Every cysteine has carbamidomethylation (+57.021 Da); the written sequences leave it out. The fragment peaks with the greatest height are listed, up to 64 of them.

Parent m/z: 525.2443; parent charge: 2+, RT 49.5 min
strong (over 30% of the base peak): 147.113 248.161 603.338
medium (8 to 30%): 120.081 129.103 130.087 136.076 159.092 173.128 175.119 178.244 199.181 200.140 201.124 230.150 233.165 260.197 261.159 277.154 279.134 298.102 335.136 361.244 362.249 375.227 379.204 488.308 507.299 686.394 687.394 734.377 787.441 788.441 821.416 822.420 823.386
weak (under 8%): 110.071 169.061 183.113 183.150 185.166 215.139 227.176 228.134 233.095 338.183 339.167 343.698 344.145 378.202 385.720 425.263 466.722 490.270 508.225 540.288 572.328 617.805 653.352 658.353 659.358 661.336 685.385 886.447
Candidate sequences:
1) EGEMDLDLK [firm]
Elemental formula: C43H72N10O18S | Precursor error: -0.6 ppm | Share of listed intensity explained: 22% | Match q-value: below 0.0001
Matched peaks: 129.10: y1-H2O | 130.09: y1-NH3 | 147.11: y1 | 169.06: b2-H2O | 260.20: y2 | 298.10: b3-H2O | 375.23: y3 | 488.31: y4 | 603.34: y5 | 734.38: y6

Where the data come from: Organism(s): Moorella thermoacetica ATCC 39073. The sample: strain: ATCC 39073. The proteins had been digested by trypsin. Note that the data were acquired on Orbitrap Fusion Lumos with HCD fragmentation.